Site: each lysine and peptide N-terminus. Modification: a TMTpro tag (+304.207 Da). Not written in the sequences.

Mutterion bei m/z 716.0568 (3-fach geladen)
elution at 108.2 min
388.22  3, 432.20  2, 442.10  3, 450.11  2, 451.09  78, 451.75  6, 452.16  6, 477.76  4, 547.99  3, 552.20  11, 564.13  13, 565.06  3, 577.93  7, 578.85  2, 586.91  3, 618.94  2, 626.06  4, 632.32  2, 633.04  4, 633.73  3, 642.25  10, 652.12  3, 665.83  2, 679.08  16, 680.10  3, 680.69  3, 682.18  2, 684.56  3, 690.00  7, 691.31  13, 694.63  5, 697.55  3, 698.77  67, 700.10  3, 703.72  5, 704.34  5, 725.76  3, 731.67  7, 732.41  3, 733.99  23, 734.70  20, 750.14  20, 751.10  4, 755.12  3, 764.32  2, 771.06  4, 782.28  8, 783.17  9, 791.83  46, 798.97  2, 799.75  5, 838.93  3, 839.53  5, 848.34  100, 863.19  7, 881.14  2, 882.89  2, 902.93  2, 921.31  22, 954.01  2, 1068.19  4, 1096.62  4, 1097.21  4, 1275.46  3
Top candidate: ASYEQANSQLADLK - 99%
Mods: only the fixed ones | Formula: C81[13C]14H154N20[15N]4O31 | Monoisotopic mass: 2145.1563 Da | Mass error: -3.6 ppm | Intensity explained: 65% | Bonds covered: 9 of 13 | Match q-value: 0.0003 | Precursor neutral mass: 2145.149 Da | Order taken from the database: A1-Y3, A6-N7, S8-Q9
Ion assignments:
388.22  3 n/a, 432.20  2 n/a, 442.10  3 n/a, 450.11  2 n/a, 451.09  78 y1, 451.75  6 n/a, 452.16  6 n/a, 477.76  4 n/a, 547.99  3 n/a, 552.20  11 n/a, 564.13  13 y2, 565.06  3 y2 M+1, 577.93  7 n/a, 578.85  2 n/a, 586.91  3 n/a, 618.94  2 n/a, 626.06  4 b3, 632.32  2 y9(2+), 633.04  4 n/a, 633.73  3 n/a, 642.25  10 b9(2+), 652.12  3 n/a, 665.83  2 n/a, 679.08  16 y3, 680.10  3 y3 M+1, 680.69  3 n/a, 682.18  2 n/a, 684.56  3 n/a, 690.00  7 n/a, 691.31  13 n/a, 694.63  5 n/a, 697.55  3 n/a, 698.77  67 b10(2+), 700.10  3 n/a, 703.72  5 n/a, 704.34  5 n/a, 725.76  3 n/a, 731.67  7 n/a, 732.41  3 n/a, 733.99  23 b11(2+), 734.70  20 n/a, 750.14  20 y4, 751.10  4 y4 M+1, 755.12  3 b4, 764.32  2 n/a, 771.06  4 n/a, 782.28  8 n/a, 783.17  9 b12-H2O(2+) or b12-NH3(2+), 791.83  46 b12(2+), 798.97  2 n/a, 799.75  5 n/a, 838.93  3 n/a, 839.53  5 n/a, 848.34  100 b13(2+), 863.19  7 y5, 881.14  2 n/a, 882.89  2 n/a, 902.93  2 n/a, 921.31  22 n/a, 954.01  2 n/a, 1068.19  4 b7, 1096.62  4 n/a, 1097.21  4 n/a, 1275.46  3 n/a

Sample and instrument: The sample was sourced from Bacillus phage SPO1. Recorded for this sample: material: phage-infected cell lysate; extract: soluble protein after heat treatment (PISA); multiplexed conditions: buffer control, 3′3′-cGAMP 200 µM, 3′3′-cGG 200 µM; heat gradient 48–58 °C. Proteins were subjected to digestion with trypsin. How were the spectra acquired? On Orbitrap Eclipse, using CID. Expect fragment mass errors of up to 0.5 m/z.